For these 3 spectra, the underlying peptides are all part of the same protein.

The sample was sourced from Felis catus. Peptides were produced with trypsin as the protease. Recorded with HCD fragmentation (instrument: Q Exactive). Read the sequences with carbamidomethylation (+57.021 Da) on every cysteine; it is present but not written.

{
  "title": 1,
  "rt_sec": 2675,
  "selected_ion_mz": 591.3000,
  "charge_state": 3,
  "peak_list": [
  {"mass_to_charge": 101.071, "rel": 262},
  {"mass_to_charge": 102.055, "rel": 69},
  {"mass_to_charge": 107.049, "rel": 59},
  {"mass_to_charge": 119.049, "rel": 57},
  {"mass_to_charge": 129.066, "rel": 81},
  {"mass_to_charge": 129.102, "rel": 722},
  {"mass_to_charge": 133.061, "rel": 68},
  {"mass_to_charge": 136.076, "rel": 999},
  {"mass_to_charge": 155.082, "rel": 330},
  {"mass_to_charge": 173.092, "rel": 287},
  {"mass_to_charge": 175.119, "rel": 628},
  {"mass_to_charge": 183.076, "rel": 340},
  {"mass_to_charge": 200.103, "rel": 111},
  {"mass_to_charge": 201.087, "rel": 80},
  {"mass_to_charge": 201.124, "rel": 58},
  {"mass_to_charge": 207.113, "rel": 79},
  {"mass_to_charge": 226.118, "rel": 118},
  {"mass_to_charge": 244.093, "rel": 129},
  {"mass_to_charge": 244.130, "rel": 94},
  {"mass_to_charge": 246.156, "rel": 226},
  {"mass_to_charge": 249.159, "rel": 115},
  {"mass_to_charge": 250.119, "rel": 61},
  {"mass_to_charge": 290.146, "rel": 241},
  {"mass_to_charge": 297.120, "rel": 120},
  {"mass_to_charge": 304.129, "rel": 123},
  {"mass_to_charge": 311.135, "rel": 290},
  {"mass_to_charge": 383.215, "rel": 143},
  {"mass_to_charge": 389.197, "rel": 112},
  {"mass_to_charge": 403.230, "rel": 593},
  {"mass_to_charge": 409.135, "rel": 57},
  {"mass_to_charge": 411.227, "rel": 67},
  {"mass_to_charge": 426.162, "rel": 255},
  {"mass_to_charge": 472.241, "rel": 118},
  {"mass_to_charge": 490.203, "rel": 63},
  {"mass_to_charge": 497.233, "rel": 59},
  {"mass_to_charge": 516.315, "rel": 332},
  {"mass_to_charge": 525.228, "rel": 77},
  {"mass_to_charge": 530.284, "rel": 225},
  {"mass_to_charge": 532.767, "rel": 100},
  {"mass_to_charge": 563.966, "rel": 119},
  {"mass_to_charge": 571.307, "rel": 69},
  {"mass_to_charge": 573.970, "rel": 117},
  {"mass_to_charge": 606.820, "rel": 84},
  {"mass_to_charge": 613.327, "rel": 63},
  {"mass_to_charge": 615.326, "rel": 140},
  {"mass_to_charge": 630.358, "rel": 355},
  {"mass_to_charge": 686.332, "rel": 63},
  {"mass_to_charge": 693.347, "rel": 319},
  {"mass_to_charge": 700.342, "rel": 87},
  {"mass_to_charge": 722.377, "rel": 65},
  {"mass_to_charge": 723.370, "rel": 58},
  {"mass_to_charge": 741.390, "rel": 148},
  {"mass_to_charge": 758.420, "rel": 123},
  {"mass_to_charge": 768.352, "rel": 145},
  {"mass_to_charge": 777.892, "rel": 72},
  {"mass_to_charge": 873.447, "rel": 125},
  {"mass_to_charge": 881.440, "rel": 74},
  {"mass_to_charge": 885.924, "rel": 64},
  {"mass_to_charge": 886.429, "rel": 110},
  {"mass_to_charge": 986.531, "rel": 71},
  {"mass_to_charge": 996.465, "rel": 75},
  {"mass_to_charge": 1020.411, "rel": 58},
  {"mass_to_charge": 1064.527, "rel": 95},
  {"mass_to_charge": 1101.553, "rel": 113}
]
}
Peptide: EAQDVKDIDQNLIDR
Certainty: very strong
Labelled peaks:
ion	m/z
imm Q	101.071
a1	102.055
a2	173.092
y1	175.119
b2-H2O	183.076
int(AQ)	200.103
b2	201.087
int(QD)	244.093
int(KD)	244.130
y2	290.146
b3-H2O	311.135
y3	403.230
b4-H2O	426.162
int(KDID)	472.241
y4	516.315
b5-H2O	525.228
y10-NH3(2+)	606.820
y5-NH3	613.327
y10(2+)	615.326
y5	630.358
y12(2+)	722.377
y6-NH3	741.390
y6	758.420
b7-H2O	768.352
y13-NH3(2+)	777.892
y7	873.447
b8-H2O	881.440
y8	986.531
b9-H2O	996.465
y9	1101.553

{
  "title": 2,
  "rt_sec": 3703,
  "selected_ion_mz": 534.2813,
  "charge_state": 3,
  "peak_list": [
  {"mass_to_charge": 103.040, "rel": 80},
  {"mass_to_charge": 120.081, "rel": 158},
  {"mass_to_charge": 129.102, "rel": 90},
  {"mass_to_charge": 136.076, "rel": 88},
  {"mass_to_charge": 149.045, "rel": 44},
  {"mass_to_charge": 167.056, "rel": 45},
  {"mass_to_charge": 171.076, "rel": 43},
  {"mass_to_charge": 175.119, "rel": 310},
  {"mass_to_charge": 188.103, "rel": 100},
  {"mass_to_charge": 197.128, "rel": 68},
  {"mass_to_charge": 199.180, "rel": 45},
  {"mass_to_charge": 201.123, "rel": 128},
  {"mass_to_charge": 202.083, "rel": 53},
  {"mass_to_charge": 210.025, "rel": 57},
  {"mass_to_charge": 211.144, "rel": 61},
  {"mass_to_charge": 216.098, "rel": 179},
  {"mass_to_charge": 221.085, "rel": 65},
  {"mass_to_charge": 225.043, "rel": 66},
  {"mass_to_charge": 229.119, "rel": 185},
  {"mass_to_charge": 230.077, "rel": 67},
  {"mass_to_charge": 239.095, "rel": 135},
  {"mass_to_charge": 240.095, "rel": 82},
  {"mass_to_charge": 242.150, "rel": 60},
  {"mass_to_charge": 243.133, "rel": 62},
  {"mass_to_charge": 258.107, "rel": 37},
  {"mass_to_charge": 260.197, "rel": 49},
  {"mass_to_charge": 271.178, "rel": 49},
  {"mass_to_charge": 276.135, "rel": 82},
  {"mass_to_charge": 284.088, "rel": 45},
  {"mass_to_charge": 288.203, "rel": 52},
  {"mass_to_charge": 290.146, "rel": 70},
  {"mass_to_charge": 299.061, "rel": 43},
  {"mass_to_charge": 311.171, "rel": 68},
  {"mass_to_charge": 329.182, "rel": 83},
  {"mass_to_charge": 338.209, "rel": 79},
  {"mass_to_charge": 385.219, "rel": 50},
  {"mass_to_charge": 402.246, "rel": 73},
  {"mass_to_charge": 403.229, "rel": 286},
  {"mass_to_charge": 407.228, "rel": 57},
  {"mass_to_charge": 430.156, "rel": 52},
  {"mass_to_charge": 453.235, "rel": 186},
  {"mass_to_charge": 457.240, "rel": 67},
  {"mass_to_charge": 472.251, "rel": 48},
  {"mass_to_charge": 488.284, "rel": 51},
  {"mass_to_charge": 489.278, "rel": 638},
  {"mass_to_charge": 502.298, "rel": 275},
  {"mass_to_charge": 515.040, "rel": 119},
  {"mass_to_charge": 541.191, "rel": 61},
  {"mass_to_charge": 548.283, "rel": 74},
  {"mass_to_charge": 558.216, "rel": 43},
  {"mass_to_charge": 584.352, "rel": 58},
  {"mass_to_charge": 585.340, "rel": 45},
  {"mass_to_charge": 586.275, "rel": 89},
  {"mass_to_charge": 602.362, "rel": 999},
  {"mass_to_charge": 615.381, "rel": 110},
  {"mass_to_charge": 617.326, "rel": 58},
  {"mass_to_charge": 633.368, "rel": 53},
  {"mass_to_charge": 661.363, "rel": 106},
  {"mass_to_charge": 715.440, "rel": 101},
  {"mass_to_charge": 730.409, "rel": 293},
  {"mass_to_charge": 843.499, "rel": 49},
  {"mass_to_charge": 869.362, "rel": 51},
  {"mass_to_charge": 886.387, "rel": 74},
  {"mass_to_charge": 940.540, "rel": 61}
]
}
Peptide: NTLQEANDILSNLR
Certainty: very strong
Labelled peaks:
ion	m/z
y1	175.119
a2	188.103
int(LS)	201.123
int(SN)	202.083
b2	216.098
int(DI)	229.119
int(ND)	230.077
int(QE-H2O)	240.095
int(LQ)	242.150
int(QE)	258.107
y2-NH3	271.178
y2	288.203
b3-H2O	311.171
b3	329.182
y3-NH3	385.219
y3	402.246
y7-NH3(2+)	407.228
int(EAND)	430.156
b4	457.240
y4-NH3	472.251
y4	489.278
y5-H2O	584.352
y5-NH3	585.340
y5	602.362
y6	715.440
b8-NH3	869.362
b8	886.387

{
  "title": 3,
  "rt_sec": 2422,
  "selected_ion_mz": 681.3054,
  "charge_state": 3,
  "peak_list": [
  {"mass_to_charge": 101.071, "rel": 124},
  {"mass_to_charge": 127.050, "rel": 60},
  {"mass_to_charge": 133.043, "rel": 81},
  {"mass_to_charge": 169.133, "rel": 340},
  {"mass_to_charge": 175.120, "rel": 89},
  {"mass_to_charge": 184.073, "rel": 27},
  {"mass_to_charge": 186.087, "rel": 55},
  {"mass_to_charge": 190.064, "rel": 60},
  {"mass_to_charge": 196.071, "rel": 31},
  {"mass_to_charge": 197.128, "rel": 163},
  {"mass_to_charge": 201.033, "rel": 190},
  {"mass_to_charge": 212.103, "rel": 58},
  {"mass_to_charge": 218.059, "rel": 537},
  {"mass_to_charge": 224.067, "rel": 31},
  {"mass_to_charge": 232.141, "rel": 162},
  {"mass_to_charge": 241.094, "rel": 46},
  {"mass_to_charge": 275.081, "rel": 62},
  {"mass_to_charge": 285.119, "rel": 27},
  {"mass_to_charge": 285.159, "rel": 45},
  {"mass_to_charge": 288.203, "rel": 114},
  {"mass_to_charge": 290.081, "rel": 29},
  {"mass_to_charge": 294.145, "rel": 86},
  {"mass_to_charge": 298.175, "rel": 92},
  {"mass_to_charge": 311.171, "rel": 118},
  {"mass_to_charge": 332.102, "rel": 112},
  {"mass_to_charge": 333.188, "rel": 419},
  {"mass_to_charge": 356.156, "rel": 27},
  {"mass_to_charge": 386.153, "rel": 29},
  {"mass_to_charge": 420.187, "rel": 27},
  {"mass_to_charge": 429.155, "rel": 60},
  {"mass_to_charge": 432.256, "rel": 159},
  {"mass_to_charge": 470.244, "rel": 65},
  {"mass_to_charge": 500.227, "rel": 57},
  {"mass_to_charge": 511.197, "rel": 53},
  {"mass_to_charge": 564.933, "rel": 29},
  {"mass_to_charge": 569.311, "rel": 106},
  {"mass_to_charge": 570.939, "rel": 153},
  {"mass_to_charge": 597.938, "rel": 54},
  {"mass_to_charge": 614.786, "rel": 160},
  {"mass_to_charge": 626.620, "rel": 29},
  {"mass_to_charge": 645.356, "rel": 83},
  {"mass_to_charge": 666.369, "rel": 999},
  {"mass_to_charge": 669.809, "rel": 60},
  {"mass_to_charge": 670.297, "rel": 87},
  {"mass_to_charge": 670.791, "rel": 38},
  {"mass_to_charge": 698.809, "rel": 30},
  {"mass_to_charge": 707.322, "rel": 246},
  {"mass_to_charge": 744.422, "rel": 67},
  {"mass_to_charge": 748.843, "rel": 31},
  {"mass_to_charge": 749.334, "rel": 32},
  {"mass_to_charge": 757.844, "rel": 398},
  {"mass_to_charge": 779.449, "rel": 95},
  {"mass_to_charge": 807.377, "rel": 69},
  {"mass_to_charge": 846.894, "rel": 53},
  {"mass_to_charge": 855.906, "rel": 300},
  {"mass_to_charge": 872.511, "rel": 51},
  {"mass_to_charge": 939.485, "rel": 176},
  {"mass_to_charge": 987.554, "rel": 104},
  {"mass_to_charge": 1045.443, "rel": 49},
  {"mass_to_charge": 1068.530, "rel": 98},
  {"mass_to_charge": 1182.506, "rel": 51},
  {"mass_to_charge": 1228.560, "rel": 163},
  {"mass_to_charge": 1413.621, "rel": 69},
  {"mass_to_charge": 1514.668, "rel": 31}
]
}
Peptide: GCNPVTGQCECLPHVTGR
Certainty: very strong
Labelled peaks:
ion	m/z
imm Q	101.071
imm C(cam)	133.043
int(PV-CO)	169.133
y1	175.120
int(GQ)	186.087
a2	190.064
int(PV)	197.128
int(NP)	212.103
b2	218.059
y2	232.141
int(CN)	275.081
y5(2+)	285.159
int(CE)	290.081
int(PVT)	298.175
int(NPV)	311.171
b3	332.102
y3	333.188
b4	429.155
y4	432.256
y8(2+)	470.244
b5-NH3	511.197
y5	569.311
y15(3+)	570.939
y10(2+)	614.786
y6	666.369
y11-H2O(2+)	669.809
y11-NH3(2+)	670.297
y12-NH3(2+)	698.809
y12(2+)	707.322
y13-H2O(2+)	748.843
y13-NH3(2+)	749.334
y13(2+)	757.844
y7	779.449
y14(2+)	807.377
y15-H2O(2+)	846.894
y15(2+)	855.906
y8	939.485
y9	1068.530
y10	1228.560
y12	1413.621
y13	1514.668

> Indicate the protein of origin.
Laminin subunit gamma 1 (LAMC1, A0ABI7WDT1).